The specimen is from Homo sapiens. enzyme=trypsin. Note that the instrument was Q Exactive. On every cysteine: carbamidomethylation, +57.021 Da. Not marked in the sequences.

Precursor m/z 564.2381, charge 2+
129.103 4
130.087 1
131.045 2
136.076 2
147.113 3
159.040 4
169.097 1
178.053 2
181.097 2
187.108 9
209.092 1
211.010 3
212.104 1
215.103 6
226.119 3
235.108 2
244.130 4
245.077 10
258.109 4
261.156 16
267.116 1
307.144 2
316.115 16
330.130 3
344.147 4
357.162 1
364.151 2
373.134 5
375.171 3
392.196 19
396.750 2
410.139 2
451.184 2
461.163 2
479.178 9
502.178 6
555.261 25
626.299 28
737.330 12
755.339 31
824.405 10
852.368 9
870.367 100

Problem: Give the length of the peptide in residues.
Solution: The peptide is 9 residues long.

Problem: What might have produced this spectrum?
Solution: [Carbamyl]-DVDEAYMNK
Confidence in the match: 0.90

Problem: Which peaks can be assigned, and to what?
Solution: y1-H2O (129.103); y1-NH3 (130.087); a1 (131.045); imm Y (136.076); y1 (147.113); b1 (159.040); int VD-CO (187.108); int VD (215.103); int AY (235.108); y2-NH3 (244.130); int DE (245.077); b2 (258.109); y2 (261.156); int DEA (316.115); int VDE (344.147); int EAY (364.151); b3 (373.134); y3-NH3 (375.171); y3 (392.196); int DEAY (479.178); b4 (502.178); y4 (555.261); y5 (626.299); y6-H2O (737.330); y6 (755.339); y7 (870.367)